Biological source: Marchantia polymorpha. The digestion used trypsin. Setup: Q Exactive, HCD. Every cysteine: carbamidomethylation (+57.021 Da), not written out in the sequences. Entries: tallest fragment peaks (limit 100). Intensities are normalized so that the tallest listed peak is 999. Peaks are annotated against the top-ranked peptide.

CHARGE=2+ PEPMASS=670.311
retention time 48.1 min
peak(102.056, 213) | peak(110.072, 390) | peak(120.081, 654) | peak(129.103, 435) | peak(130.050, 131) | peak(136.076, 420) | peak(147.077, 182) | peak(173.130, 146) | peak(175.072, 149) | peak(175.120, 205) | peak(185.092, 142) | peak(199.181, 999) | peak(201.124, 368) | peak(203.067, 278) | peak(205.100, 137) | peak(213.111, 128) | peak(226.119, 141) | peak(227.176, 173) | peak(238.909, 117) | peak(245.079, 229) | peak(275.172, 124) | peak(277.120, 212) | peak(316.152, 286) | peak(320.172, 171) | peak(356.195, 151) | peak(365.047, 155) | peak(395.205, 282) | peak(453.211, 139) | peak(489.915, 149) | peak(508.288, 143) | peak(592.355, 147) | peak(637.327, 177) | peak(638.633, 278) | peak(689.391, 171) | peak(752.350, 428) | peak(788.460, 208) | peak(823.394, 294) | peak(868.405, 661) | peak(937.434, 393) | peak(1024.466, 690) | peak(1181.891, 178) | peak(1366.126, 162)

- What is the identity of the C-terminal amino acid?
  R (arginine).

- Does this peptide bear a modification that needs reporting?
  No, nothing to report.

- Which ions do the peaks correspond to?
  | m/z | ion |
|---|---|
| 175.120 | y1 |
| 395.205 | y3 |
| 508.288 | y4 |
| 637.327 | y5 |
| 752.350 | y6 |
| 823.394 | y7 |
| 937.434 | y8 |
| 1024.466 | y9 |
| 203.067 | b2 |
| 316.152 | b3 |
| 320.172 | y2-H2O |
| 175.072 | a2 |
| 102.056 | immonium E |
| 136.076 | immonium Y |

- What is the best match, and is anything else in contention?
    SDLSNADEIGYR - very high

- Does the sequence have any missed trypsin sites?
  It has none.